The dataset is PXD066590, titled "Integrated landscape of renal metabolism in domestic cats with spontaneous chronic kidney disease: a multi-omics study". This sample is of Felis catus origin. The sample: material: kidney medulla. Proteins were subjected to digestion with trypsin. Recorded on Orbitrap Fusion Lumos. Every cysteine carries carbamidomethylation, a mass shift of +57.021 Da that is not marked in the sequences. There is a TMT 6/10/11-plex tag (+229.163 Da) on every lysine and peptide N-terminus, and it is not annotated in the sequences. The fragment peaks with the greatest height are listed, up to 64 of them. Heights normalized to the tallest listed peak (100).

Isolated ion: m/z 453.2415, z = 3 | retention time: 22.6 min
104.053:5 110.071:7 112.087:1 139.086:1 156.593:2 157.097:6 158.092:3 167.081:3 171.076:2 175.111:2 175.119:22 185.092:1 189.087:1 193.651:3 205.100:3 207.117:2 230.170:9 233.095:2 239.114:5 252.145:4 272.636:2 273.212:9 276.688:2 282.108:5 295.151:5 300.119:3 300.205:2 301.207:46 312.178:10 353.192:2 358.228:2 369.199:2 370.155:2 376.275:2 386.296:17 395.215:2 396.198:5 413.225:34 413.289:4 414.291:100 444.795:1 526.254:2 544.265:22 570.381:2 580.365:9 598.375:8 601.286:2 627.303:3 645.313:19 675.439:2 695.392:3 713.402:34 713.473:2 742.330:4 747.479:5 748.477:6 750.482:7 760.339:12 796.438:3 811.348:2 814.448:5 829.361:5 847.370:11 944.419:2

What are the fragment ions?
104.053: Imm-M; 110.071: Imm-H; 112.087: Imm-R-NH3; 156.593: y2++; 157.097: internal PS-CO; 158.092: y1-NH3; 167.081: internal PS-H2O; 175.119: y1; 185.092: internal PS; 205.100: internal TM-CO; 207.117: y3++; 230.170: tag ion; 233.095: internal TM; 239.114: internal TH; 272.636: y4++; 273.212: a1; 282.108: internal PSD-H2O; 295.151: y2-NH3; 300.119: internal PSD; 301.207: b1; 312.178: y2; 370.155: internal MTH; 386.296: a2; 395.215: y3-H2O; 396.198: y3-NH3; 413.225: y3; 414.291: b2; 526.254: y4-H2O; 544.265: y4; 570.381: a4; 580.365: b4-H2O; 598.375: b4; 627.303: y5-H2O; 645.313: y5; 695.392: b5-H2O; 713.402: b5; 742.330: y6-H2O; 760.339: y6; 796.438: b6-H2O; 814.448: b6; 829.361: y7-H2O; 847.370: y7; 944.419: y8

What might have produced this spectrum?
AIPSDTMTHR
Chance of being right: 99%

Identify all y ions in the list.
y1, y2, y3, y4, y5, y6, y7 and y8.

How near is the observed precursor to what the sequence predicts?
The calculated m/z is 453.2414, so the error is +0.3 ppm.

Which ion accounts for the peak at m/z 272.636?
The peak at m/z 272.636 comes from y4++, that is, the last 4 residues (MTHR), charge 2+.